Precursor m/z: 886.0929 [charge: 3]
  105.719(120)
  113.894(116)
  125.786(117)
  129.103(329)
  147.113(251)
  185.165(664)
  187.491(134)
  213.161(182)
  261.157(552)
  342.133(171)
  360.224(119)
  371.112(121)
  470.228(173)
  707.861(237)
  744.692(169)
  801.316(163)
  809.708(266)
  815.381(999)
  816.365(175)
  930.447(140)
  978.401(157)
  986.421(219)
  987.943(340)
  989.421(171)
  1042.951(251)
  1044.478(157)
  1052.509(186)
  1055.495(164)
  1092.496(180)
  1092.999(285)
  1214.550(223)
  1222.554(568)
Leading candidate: IVPDEKDTDNDVEPTRDDEIVNK 90%
PTMs: none
Intensity explained: 64%
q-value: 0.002
Protein match: Lon protease homolog, mitochondrial (PIM1, P36775)
Position in protein: 113-135
Residues the ladder does not order: I1-V2, P3-K6, T8-D11, V12-E19
Fragment ions: y1-H2O (129.103), y1 (147.113), a2 (185.165), b2 (213.161), y2 (261.157), internal PDE (342.133), y3 (360.224), internal PDEK (470.228), y12²⁺ (707.861), y7-NH3 (815.381), y16²⁺ (930.447), y17²⁺ (987.943), b19²⁺ (1092.496), b19²⁺ iso1 (1092.999), y21²⁺ (1222.554)

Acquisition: In terms of species, the sample is from Saccharomyces cerevisiae. Recorded for this sample: material: mitochondria; genotype: wild type; method: Orbitrap Exploris 480, DDA positive mode. Protein cleavage by trypsin. For these spectra the fragmentation method was HCD.